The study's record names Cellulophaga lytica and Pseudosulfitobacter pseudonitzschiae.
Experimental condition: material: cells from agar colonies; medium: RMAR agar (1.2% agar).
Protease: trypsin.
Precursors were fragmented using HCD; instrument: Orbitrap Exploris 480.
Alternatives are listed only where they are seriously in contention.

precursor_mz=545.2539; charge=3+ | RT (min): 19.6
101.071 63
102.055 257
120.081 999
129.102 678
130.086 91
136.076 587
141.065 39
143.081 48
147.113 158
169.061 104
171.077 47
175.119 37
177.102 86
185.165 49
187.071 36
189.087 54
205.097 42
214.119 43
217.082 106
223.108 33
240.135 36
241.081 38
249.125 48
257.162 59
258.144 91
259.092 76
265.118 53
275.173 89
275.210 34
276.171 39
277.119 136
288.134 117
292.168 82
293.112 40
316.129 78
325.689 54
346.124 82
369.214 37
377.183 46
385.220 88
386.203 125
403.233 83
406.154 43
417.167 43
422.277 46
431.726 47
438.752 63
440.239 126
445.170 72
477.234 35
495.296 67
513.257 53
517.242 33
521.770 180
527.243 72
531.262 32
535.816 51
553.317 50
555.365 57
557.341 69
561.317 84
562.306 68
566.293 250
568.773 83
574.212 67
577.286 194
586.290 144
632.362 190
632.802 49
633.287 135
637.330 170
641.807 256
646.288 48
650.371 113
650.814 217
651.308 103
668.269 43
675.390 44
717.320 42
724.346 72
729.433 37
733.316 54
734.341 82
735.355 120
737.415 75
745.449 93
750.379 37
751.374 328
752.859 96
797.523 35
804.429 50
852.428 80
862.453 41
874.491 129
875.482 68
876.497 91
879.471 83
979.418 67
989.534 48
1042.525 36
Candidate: EGFEEYKNAYQQK, very high, 99%
Molecular formula: C73H104N18O25; Monoisotopic mass: 1632.7420 Da; Share of listed intensity explained: 66%; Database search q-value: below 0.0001; Organism: Cellulophaga lytica; Measured neutral mass: 1632.740 Da
Annotated peaks: {"101.07": "immonium Q", "102.06": "a1", "120.08": "immonium F", "129.10": "y1-18", "130.09": "y1-17", "136.08": "immonium Y", "147.11": "y1", "169.06": "b2-18", "177.10": "int GF-28", "187.07": "b2", "205.10": "int GF", "241.08": "int EE-18", "249.13": "int FE-28", "257.16": "y2-18", "258.14": "y2-17", "259.09": "int EE", "265.12": "int EY-28", "275.17": "y2", "277.12": "int FE", "292.17": "int YK", "293.11": "int EY", "316.13": "b3-18", "385.22": "y3-18", "386.20": "y3-17", "403.23": "y3", "431.73": "y7-17^2", "440.24": "y7^2", "445.17": "b4-18", "513.26": "y8-17^2", "521.77": "y8^2", "566.29": "y4", "574.21": "b5-18", "577.29": "y9-18^2", "586.29": "y9^2", "637.33": "y5", "641.81": "y10-18^2", "650.81": "y10^2", "724.35": "y11^2", "734.34": "y6-17", "751.37": "y6", "752.86": "y12^2", "862.45": "y7-17", "879.47": "y7", "979.42": "b8-18", "1042.53": "y8"}
Likely co-fragmented peptide: TDELAAETIK (2+, m/z 545.78): b2 217.08, b3 346.12, y6 632.36, y7 745.45, y8 874.49